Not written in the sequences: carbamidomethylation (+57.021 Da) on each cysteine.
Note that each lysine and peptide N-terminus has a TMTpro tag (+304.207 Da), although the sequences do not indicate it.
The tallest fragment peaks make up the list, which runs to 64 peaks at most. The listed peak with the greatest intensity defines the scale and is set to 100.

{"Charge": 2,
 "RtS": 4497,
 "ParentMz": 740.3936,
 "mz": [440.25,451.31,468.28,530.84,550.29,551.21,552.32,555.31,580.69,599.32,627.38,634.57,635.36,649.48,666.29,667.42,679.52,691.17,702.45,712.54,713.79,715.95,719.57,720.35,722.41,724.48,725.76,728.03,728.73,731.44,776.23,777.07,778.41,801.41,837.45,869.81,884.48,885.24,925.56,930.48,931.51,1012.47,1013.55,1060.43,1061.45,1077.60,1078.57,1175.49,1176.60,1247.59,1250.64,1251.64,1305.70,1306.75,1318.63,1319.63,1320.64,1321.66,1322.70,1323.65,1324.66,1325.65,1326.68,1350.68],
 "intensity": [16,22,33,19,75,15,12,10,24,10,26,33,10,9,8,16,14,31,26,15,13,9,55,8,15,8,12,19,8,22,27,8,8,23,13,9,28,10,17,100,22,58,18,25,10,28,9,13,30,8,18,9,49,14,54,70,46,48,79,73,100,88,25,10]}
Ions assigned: 930.48 [b(5)], 550.29 [y(4)], 1012.47 [y(8)], 1305.70 [b(8)], 468.28 [b(1)], 1176.60 [b(7)], 1077.60 [b(6)], 702.45 [b(3)], 801.41 [b(4)], 931.51 [b(5) 13C], 731.44 [prec-H2O++], 1013.55 [y(8) 13C], 925.56 [y(7)], 440.25 [a(1)], 551.21 [y(4) 13C], 1306.75 [b(8) 13C], 555.31 [b(2)], 1078.57 [b(6) 13C], 778.41 [y(6)]
Best match: YSFVEFVER (confident, 99%)
Formula: C64[13C]7H103N13[15N]2O19 | Monoisotopic mass: 1478.7730 Da | Bond coverage: 8 of 8 | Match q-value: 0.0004 | Protein: Unconventional myosin-VIIa (MYO7A, Q13402) | Measured neutral mass: 1478.773 Da | Order not fixed by the main ion series: none

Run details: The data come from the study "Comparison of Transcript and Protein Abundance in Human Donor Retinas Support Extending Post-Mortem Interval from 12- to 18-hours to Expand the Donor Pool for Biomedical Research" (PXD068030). The sample comes from Homo sapiens. Sample details: material: retina (macular punch inferior to fovea); mixed in multiplex: post-mortem interval 12 h and 18 h, 7 donors; fraction: high pH fraction 26% acetonitrile. Enzymatic digestion was performed using trypsin. MS/MS on Orbitrap Eclipse, fragmentation by CID. Fragment tolerance: 0.5 m/z.